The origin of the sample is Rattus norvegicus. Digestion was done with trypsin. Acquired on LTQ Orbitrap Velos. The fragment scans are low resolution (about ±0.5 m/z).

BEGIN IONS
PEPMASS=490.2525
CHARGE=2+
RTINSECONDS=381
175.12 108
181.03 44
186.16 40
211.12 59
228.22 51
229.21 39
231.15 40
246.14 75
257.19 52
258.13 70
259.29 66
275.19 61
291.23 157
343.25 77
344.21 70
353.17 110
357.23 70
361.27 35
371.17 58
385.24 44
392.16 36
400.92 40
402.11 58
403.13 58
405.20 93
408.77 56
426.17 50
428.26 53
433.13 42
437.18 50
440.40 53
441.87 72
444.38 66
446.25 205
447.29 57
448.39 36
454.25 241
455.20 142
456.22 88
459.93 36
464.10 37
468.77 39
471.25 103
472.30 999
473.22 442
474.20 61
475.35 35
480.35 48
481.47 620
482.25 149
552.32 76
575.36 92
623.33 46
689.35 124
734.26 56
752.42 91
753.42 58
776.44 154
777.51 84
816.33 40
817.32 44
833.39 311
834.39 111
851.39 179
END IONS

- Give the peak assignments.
  291.23 [y3] | 405.20 [y4] | 552.32 [y5] | 623.33 [y6] | 752.42 [y7] | 228.22 [b2] | 357.23 [b3] | 428.26 [b4] | 575.36 [b5] | 689.35 [b6] | 776.44 [b7] | 833.39 [b8] | 186.16 [y2-H2O] | 211.12 [b2-NH3] | 816.33 [b8-NH3] | 481.47 [prec-H2O++] | 753.42 [y7 isotope] | 777.51 [b7 isotope] | 834.39 [b8 isotope]

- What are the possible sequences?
  AREAFNSGK
Confidence: 99%
Next best: -

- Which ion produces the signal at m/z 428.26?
  Assignment for m/z 428.26: b4, i.e. the first 4 residues (AREA), charge 1+.

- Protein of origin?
  Aldehyde dehydrogenase, dimeric NADP-preferring (Aldh3a1, P11883), residues 11 to 19.

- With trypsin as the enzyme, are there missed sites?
  The peptide has 1, after R2.

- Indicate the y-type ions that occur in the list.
  y3, y4, y5, y6 and y7.